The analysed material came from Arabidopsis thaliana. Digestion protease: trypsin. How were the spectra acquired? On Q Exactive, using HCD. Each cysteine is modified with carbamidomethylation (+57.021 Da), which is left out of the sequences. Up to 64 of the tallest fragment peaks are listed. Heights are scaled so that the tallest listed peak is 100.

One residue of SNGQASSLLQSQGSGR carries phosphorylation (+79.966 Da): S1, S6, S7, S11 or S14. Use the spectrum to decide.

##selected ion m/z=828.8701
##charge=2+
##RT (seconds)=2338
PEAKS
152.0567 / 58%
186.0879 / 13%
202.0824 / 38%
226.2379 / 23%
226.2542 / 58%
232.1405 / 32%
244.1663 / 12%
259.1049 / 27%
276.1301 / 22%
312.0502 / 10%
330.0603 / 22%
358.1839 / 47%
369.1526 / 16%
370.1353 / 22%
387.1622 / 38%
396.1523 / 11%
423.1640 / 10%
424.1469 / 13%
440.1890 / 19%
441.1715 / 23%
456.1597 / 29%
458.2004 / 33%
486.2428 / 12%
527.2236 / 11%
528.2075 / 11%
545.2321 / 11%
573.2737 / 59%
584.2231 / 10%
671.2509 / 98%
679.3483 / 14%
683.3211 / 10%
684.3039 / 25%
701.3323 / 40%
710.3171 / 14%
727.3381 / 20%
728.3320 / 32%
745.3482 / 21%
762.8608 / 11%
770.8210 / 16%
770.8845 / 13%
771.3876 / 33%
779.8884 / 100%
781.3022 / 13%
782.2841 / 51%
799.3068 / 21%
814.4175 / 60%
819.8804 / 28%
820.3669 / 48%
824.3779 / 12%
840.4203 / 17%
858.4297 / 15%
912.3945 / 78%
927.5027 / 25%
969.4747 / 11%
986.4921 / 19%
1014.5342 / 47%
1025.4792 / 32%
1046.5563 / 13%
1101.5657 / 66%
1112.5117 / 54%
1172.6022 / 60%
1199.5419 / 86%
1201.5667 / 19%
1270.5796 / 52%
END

The observation of y_4 at 456.1597 and y_5 at 584.2231 is consistent with S14 and inconsistent with S11. For y_6 at 671.2509, y_8 at 912.3945 and y_9 at 1025.4792, S14 gives a match and placement on S7 gives none. ion(s): y_6 at 671.2509, y_8 at 912.3945 and y_10 at 1112.5117 | fits: S14 | does not fit: S6. The modification lies on S14, hence SNGQASSLLQSQGS(+79.97)GR.

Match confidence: firm
Fragment matches:
- int. GQ, 186.0879
- b_2, 202.0824
- y_2, 232.1405
- b_3, 259.1049
- y_4-H3PO4, 358.1839
- b_4-H2O, 369.1526
- b_4-NH3, 370.1353
- b_4, 387.1622
- b_5-H2O, 440.1890
- b_5-NH3, 441.1715
- y_4, 456.1597
- b_5, 458.2004
- y_5-H3PO4, 486.2428
- b_6-H2O, 527.2236
- b_6-NH3, 528.2075
- b_6, 545.2321
- y_6-H3PO4, 573.2737
- y_5, 584.2231
- y_6, 671.2509
- y_14-H3PO4(2+), 679.3483
- y_7-H3PO4, 701.3323
- b_8-H2O, 727.3381
- y_14(2+), 728.3320
- b_8, 745.3482
- precursor-H3PO4(2+), 779.8884
- y_7-H2O, 781.3022
- y_7-NH3, 782.2841
- y_7, 799.3068
- y_8-H3PO4, 814.4175
- b_9-H2O, 840.4203
- b_9, 858.4297
- y_8, 912.3945
- y_9-H3PO4, 927.5027
- b_10, 986.4921
- y_10-H3PO4, 1014.5342
- y_9, 1025.4792
- y_11-H3PO4, 1101.5657
- y_10, 1112.5117
- y_12-H3PO4, 1172.6022
- y_11, 1199.5419
- y_12, 1270.5796